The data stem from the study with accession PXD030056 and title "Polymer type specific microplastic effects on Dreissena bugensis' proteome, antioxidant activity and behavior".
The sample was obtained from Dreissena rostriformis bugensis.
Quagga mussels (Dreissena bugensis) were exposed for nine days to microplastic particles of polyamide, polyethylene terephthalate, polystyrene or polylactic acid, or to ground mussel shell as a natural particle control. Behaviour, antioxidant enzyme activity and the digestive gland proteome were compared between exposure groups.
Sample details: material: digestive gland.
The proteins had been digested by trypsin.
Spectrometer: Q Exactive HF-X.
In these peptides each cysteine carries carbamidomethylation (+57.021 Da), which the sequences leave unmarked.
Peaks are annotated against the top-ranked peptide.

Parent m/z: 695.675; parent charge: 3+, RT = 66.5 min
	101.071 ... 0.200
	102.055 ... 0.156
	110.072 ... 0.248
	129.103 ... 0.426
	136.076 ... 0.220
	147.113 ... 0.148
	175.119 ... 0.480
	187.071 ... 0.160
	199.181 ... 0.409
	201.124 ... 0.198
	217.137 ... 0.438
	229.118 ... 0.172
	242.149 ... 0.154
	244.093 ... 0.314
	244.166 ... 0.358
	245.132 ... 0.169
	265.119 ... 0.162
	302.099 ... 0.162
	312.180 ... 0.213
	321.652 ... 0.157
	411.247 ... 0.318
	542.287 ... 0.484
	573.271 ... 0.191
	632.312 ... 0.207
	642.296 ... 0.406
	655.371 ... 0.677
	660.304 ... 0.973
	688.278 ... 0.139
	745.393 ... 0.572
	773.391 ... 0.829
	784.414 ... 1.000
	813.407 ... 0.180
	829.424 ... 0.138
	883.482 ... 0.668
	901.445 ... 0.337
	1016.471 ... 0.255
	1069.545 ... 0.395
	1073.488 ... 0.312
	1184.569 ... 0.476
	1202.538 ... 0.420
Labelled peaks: {"101.07": "Q immonium", "102.06": "E immonium", "110.07": "H immonium", "175.12": "y1", "187.07": "int GE", "201.12": "int SI", "217.14": "int LM-CO", "229.12": "int EV", "242.15": "int IQ", "244.09": "int QD", "245.13": "int LM", "302.10": "int DGE", "312.18": "y2", "321.65": "b7-H2O++", "411.25": "y3", "542.29": "y4", "573.27": "b6", "632.31": "a7", "642.30": "b7-H2O", "655.37": "y5", "660.30": "b7", "745.39": "a8", "773.39": "b8", "784.41": "y6", "883.48": "y7", "901.45": "b9", "1016.47": "b10", "1069.55": "y9", "1073.49": "b11", "1184.57": "y10", "1202.54": "b12"}
Putative peptide: RSQGGSSIQDGEVELMVHR
Probability correct: 0.99
Molecular formula: C84H141N29O31S
Theoretical neutral mass: 2084.0069 Da
Matched intensity: 84%
Cleavages seen: 13 of 18
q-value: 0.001